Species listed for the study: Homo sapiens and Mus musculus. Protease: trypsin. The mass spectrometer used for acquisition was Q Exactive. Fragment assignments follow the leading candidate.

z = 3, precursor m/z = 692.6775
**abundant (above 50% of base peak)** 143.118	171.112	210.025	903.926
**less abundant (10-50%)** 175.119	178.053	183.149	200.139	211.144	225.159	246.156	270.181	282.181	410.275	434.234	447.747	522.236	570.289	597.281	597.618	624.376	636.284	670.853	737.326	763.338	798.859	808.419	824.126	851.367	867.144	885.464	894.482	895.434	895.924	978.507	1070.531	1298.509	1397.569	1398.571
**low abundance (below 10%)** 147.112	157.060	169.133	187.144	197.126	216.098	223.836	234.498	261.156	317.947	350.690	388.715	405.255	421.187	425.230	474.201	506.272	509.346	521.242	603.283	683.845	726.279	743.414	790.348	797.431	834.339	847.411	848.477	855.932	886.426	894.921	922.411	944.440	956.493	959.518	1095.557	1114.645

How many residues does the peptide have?
A total of 19 residues.

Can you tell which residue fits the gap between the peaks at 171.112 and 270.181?
The spacing of 99.069 matches valine (V), whose residue mass is 99.068.

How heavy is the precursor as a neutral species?
Neutral mass: 2075.011 Da; formula: (m/z − 1.00728) × 3.

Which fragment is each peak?
147.112 = y1, 261.156 = y2, 421.187 = y3, 522.236 = y4, 636.284 = y5, 737.326 = y6, 851.367 = y7, 922.411 = y8, 1298.509 = y11, 1397.569 = y12, 763.338 = y13++, 798.859 = y14++, 903.926 = y16++, 171.112 = b2, 270.181 = b3, 834.339 = y7-NH3, 790.348 = y14-NH3++, 894.921 = y16-H2O++, 143.118 = a2, 282.181 = internal-PLA, 410.275 = internal-PLAK, 509.346 = internal-PLAKV, 1398.571 = y12 13C

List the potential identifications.
* GIVPLAKVDC(+57.02)TANTNTC(+57.02)NK (prob. 99%)

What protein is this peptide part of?
Protein disulfide-isomerase A3 (PDIA3, P30101, Homo sapiens), residues 76 to 94; number of other genes with the same peptide: 1.

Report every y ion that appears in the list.
y1, y2, y3, y4, y5, y6, y7, y8, y11, y12, y13, y14 and y16.